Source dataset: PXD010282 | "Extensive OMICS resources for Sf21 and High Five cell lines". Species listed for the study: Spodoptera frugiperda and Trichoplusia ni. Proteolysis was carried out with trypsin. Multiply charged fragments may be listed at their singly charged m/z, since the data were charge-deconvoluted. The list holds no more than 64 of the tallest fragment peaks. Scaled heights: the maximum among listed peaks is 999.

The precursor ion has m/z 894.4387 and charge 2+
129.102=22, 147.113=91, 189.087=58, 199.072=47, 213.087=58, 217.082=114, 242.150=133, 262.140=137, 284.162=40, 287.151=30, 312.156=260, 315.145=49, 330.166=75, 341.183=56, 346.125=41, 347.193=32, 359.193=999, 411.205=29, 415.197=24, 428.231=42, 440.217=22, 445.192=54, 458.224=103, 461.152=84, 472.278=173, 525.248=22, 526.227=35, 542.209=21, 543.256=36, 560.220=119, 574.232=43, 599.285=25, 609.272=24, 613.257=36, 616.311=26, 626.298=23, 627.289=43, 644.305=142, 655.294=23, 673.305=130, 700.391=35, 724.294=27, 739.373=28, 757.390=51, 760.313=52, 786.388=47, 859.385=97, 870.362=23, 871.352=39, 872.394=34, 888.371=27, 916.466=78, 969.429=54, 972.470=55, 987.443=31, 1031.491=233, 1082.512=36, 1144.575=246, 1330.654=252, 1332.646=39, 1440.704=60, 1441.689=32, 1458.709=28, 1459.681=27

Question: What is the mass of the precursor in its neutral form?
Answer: 1786.863 Da; that is (m/z − 1.00728) times 2.

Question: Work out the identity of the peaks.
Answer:
147.11,y1+
262.14,y2+
359.19,y3+
472.28,y4+
700.39,y6+
916.47,y8+
1031.49,y9+
1144.58,y10+
1330.65,y11+
1458.71,y12+
217.08,b2+
330.17,b3+
458.22,b4+
644.31,b5+
757.39,b6+
129.10,y1-H2O+
341.18,y3-H2O+
1440.70,y12-H2O+
1441.69,y12-NH3+
199.07,b2-H2O+
312.16,b3-H2O+
440.22,b4-H2O+
626.30,b5-H2O+
739.37,b6-H2O+
189.09,a2+
616.31,a5+
213.09,internal PD
242.15,internal IQ
287.15,internal QW-CO
315.15,internal QW
346.13,internal SEE
415.20,internal WLD
428.23,internal IQW
445.19,internal LDSE
461.15,internal DSEE
543.26,internal QWLD

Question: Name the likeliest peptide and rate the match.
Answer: DTIQWLDSEEVIPDK
Chance of being right: 0.99

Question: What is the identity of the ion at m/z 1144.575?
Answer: m/z: 1144.575 | Ion: y10+ | Description: the last 10 residues (LDSEEVIPDK), charge 1+

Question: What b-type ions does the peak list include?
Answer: b2, b3, b4, b5 and b6.

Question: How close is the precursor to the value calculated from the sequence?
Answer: The error is +0.2 ppm relative to the theoretical m/z of 894.4385.

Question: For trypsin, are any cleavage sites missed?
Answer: None.